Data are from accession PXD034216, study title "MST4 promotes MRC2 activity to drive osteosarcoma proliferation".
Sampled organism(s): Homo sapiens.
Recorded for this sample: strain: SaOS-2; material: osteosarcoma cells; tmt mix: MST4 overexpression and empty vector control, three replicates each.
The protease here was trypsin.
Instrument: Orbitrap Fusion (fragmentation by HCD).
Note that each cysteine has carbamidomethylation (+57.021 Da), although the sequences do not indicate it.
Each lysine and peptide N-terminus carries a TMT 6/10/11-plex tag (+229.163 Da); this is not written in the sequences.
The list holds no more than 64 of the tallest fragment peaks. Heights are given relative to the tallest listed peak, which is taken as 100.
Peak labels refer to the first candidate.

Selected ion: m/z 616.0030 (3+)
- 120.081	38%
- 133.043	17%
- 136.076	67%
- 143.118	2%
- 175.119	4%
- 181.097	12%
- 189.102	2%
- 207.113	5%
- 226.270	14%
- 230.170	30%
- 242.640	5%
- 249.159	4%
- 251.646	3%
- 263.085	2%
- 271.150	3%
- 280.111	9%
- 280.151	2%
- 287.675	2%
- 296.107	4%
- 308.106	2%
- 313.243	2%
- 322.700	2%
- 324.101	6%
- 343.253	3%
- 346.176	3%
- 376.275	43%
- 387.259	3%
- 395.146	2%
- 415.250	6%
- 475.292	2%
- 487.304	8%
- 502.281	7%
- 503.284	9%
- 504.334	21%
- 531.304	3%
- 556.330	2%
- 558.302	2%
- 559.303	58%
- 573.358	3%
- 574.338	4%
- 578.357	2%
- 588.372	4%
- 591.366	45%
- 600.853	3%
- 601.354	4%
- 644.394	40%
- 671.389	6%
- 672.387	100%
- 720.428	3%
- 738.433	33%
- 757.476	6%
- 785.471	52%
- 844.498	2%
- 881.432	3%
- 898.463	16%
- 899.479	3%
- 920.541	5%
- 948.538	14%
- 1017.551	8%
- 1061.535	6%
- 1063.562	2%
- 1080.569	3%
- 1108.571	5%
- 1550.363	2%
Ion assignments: 376.275 y_1+ +K | 504.334 y_2+ +Q | 591.366 y_3+ +S | 738.433 y_4+ +F | 898.463 y_5+ +C | 1061.535 y_6+ +Y | 415.250 b_2+ +GQ | 502.281 b_3+ +S | 559.303 b_4+ +G | 672.387 b_5+ +I | 785.471 b_6+ +I | 948.538 b_7+ +Y | 1108.571 b_8+ +C | 487.304 y_2-NH3+ | 573.358 y_3-H2O+ | 574.338 y_3-NH3+ | 287.675 y_3-NH3++ | 720.428 y_4-H2O+ | 881.432 y_5-NH3+ | 387.259 a_2+ | 531.304 a_4+ | 644.394 a_5+ | 757.476 a_6+ | 920.541 a_7+ | 1080.569 a_8+ | 280.111 int. CF-CO | 296.107 int. YC-CO | 308.106 int. CF | 324.101 int. YC | 120.081 F immonium | 133.043 C(cam) immonium | 136.076 Y immonium | 230.170 intact tag
Best hit: GQSGIIYCFSQK
Posterior probability: 99%
Elemental formula: C77[13C]8H134N18[15N]2O23S
Theoretical neutral mass: 1844.9861 Da
Mass error: +0.6 ppm
Bonds covered: 10 of 11
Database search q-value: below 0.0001
Species: Homo sapiens
Precursor neutral mass: 1844.987 Da
Stretches of unproven order: G1-Q2